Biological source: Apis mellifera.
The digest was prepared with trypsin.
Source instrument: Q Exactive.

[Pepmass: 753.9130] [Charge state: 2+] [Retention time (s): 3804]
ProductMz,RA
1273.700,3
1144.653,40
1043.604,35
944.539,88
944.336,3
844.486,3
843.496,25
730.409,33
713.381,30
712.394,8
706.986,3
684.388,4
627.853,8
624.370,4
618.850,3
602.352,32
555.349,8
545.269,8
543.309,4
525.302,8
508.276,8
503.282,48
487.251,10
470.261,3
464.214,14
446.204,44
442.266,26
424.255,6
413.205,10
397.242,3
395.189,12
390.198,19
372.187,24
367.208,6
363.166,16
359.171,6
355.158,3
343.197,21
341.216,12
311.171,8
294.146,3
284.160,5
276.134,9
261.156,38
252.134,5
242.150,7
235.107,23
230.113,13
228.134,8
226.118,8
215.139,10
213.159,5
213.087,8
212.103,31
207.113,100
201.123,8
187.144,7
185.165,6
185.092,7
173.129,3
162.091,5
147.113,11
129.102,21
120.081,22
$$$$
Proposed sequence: SFQTVTIQVLENK (99%)
PTMs: none
Molecular formula: C67H111N17O22
Calculated mass: 1505.8090 Da
Explained intensity: 85%
Cleavages seen: 11 of 12
From protein: Uncharacterized protein LOC413056 (LOC413056, A0A7M7MY60)
Protein's organism: Apis mellifera
Order not fixed by the main ion series: S1-F2
Explained peaks: y_1 = 147.11, y_2 = 261.16, y_3 = 390.20, y_4 = 503.28, y_5 = 602.35, y_6 = 730.41, y_7 = 843.50, y_8 = 944.54, y_9 = 1043.60, y_10 = 1144.65, b_2 = 235.11, b_3 = 363.17, b_4 = 464.21, y_1-H2O = 129.10, y_3-H2O = 372.19, y_6-H2O = 712.39, y_6-NH3 = 713.38, y_11-H2O 2+ = 627.85, b_4-H2O = 446.20, b_5-H2O = 545.27, a_2 = 207.11, TV-CO internal = 173.13, VL-CO internal = 185.17, TI-CO internal = 187.14, TV internal = 201.12, QT-H2O internal = 212.10, VL internal = 213.16, TI internal = 215.14, QV internal = 228.13, QT internal = 230.11, IQ internal = 242.15, FQ internal = 276.13, IQV internal = 341.22, TIQ internal = 343.20, VTIQ internal = 442.27, QVLE internal = 470.26, F immonium = 120.08